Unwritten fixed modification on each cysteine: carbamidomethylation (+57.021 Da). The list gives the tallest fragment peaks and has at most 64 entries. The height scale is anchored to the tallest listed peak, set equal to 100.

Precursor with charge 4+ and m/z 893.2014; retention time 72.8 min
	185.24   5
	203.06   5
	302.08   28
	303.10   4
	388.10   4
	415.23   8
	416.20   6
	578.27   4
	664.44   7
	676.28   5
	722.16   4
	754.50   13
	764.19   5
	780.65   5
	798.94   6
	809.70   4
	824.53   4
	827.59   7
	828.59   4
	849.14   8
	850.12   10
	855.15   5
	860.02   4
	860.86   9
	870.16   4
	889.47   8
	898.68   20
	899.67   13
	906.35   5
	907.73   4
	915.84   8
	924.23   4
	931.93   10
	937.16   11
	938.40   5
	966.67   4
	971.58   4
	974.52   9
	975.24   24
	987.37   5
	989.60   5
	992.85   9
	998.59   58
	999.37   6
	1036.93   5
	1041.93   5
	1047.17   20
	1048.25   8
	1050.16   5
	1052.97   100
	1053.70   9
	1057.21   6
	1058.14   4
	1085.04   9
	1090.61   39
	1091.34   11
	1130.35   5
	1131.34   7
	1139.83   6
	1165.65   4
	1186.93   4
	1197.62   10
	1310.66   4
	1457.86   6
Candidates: {"SDVIYAIDEGDKTGIREIHFIGNQAYSESTLK": 0.99}
Mods: none
Elemental formula: C157H245N41O54
Calculated monoisotopic mass: 3568.7686 Da
Precursor error: +2.2 ppm
Intensity explained: 57%
Observed mass: 3568.776 Da
Order not shown by the fragments: S1-D2, D8-G14, I15-E17, I18-H19, G22-N23, Q24-A25, S27-K32
Peak labels: 1052.97 (y28^3), 998.59 (y27^3 or b27^3), 1090.61 (y29^3), 302.08 (b3), 898.68 (y24^3 or y8), 754.50 (b20^3), 937.16 (y25^3), 1197.62 (y11), 931.93 (b17^2), 974.52 (y26^3), 1053.70 (y18^2), 849.14 (b23^3), 415.23 (b4), 827.59 (y7), 664.44 (y6), 1057.21 (b19^2), 1457.86 (y13), 203.06 (b2), 578.27 (b5), 828.59 (y7 M+1), 1310.66 (y12)

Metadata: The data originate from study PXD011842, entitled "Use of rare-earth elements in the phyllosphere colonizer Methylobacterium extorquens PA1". Source species: Methylorubrum extorquens PA1. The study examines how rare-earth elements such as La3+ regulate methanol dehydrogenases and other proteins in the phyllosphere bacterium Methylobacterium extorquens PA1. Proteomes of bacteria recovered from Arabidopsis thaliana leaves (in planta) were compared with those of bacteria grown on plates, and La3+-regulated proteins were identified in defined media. Cells lysed in 8 M urea by sonication, reduced with TCEP, alkylated with iodoacetamide, trypsin-digested, C18-desalted; nanoLC on a 50 cm EASY-Spray C18 column, Orbitrap Fusion DDA top-speed with HCD and ion-trap MS2. Recorded for this sample: strain: PA1; material: bacterial cells. Digestion was done with trypsin. Acquired on Orbitrap Fusion with HCD. Low-resolution MS/MS; allow 0.5 m/z on fragment masses.